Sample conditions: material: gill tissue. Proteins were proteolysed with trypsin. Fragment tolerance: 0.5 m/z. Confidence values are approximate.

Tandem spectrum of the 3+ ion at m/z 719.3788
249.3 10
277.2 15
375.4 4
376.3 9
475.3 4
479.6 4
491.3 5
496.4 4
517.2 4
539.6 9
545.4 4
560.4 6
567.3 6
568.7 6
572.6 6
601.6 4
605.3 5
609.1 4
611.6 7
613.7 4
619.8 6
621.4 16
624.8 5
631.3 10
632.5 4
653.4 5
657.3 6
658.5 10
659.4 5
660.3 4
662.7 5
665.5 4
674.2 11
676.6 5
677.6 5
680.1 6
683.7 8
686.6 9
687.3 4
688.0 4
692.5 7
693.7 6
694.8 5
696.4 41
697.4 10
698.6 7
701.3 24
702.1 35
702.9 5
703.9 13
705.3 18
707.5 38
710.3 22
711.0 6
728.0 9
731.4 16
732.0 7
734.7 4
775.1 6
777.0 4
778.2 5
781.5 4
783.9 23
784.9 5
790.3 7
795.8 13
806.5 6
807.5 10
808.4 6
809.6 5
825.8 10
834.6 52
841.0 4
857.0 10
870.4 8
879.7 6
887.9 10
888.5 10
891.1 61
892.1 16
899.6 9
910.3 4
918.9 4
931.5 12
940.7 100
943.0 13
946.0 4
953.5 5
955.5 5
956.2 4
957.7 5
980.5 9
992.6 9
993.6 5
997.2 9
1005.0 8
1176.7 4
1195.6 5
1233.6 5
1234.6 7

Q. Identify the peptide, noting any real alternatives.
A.
#1 YLVLTLTDKEGGGIEYQEK | 99%

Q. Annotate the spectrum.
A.
y4: 567.3
y5: 696.4
y9: 980.5
y14 2+: 783.9
y15 2+: 834.6
y16 2+: 891.1
y17 2+: 940.7
y18 2+: 997.2
b2: 277.2
b3: 376.3
b10: 1176.7
b11: 1233.6
b14 2+: 731.4
b15 2+: 795.8
a2: 249.3
y5 13C: 697.4